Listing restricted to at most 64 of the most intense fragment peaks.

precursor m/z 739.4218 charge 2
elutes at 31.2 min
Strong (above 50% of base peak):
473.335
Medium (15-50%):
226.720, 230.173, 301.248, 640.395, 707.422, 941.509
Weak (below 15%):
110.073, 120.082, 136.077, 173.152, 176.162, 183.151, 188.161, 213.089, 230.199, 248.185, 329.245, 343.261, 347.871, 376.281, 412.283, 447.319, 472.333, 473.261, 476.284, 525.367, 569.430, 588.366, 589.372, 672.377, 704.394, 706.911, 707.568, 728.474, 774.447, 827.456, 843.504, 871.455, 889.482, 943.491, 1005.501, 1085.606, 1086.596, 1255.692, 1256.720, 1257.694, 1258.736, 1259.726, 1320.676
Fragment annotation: {"y_1 +K(+229.16)": 376.281, "y_2 +P": 473.335, "y_3 +D": 588.366, "y_4 +W": 774.447, "y_5 +D": 889.482, "b_1 +(+229.16)-V": 329.245, "b_2 +M(+15.99)": 476.284, "b_3 +L": 589.372, "b_4 +D": 704.394, "b_6 +WD": 1005.501, "y_5-H2O": 871.455, "y_7-CH4SO": 1085.606, "b_2-CH4SO": 412.283, "b_3-CH4SO": 525.367, "b_4-CH4SO": 640.395, "b_6-CH4SO": 941.509, "a_1": 301.248, "parent-CH4SO++": 707.422, "int(DP)": 213.089, "tag ion": 230.173, "y_7-CH4SO isotope": 1086.596}
Hits:
1) (+229.16)-VM(+15.99)LDWDPK(+229.16), 0.99
PTMs: a TMT 6/10/11-plex tag on the N-terminus, oxidation on M2 and a TMT 6/10/11-plex tag on K8 | Formula: C62[13C]8H110N12[15N]2O18S | Intensity explained: 75% | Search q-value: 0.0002 | Protein: Small ribosomal subunit protein uS3y (RPS3B, Q9M339) | Protein positions: 188-195 | Measured neutral mass: 1476.829 Da | Order not fixed by the main ion series: none

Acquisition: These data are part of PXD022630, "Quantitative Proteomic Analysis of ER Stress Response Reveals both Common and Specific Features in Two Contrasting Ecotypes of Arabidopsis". Sample organism: Arabidopsis thaliana. Experimental condition: material: whole seedlings. Peptides were produced with trypsin as the protease. Measured on Q Exactive (HCD).